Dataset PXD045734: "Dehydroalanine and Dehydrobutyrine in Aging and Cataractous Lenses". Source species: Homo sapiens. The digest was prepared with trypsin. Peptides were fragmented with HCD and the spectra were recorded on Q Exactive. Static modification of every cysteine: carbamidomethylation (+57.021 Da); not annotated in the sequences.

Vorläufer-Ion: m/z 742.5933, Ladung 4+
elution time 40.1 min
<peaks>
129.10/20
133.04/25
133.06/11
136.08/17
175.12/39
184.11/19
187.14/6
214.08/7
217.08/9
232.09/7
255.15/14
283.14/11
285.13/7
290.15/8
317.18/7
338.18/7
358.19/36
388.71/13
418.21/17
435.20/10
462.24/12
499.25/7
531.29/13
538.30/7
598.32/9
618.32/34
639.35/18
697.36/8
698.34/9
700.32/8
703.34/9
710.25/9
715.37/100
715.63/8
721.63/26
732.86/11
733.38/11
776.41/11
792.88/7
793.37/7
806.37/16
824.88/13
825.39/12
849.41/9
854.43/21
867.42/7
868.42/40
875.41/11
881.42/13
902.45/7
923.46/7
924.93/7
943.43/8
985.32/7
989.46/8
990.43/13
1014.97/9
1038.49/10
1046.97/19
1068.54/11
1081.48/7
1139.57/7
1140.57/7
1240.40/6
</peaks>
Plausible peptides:
1. LYEREDHKGLM[Oxidation]MELSEDCPSIQDR (confidence 55%)
2. LYEREDHKGLMM[Oxidation]ELSEDCPSIQDR (confidence 45%)
From protein: Gamma-crystallin C (CRYGC, P07315)
Location: 92-115
Taxon: Homo sapiens
Neutral mass: 2966.344 Da
Annotation, assuming the first: 175.12 y1, 290.15 y2, 418.21 y3, 531.29 y4, 618.32 y5, 715.37 y6, 358.19 y6^2+, 875.41 y7, 990.43 y8, 1081.48 y18^2+, 806.37 b6, 943.43 b7, 824.88 b13^2+, 881.42 b14^2+, 924.93 b15^2+, 989.46 b16^2+, 1046.97 b17^2+, 697.36 y6-H2O, 698.34 y6-NH3, 217.08 int. SE, 133.04 imm(C(cam)), 136.08 imm(Y)